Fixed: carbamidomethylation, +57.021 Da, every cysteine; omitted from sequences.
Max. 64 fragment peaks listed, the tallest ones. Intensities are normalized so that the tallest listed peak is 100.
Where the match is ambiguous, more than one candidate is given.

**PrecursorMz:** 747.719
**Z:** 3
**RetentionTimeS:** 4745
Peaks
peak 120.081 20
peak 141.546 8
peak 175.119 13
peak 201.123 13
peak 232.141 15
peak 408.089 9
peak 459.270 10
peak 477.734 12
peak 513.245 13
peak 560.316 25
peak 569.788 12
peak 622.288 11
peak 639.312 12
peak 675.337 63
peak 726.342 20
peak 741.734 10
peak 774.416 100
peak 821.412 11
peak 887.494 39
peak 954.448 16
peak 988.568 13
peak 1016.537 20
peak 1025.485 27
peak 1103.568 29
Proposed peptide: QLDGGPASIDALSEIVDTVQGR
Confidence: 99%
Modifications: none
Chemical formula: C94H157N27O36
Share of listed intensity explained: 81%
Bond coverage: 13 of 21
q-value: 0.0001
Measured neutral mass: 2240.135 Da
Interpreted peaks:
774.416 → y7
675.337 → y6
887.494 → y8
1103.568 → y10
1025.485 → b11
560.316 → y5
726.342 → b8
1016.537 → y9
954.448 → b10
232.141 → y2
201.123 → int. SI
175.119 → y1
639.312 → b7
821.412 → b9-H2O
622.288 → b7-NH3
459.270 → y4

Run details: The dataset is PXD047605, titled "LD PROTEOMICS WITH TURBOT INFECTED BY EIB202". Organism of origin: Scophthalmus maximus. Conditions of this sample: material: liver lipid droplets; time: 48 hours post-injection; treatment: PBS injection (control). The peptides come from proteins digested with trypsin. These are HCD spectra acquired on Q Exactive HF.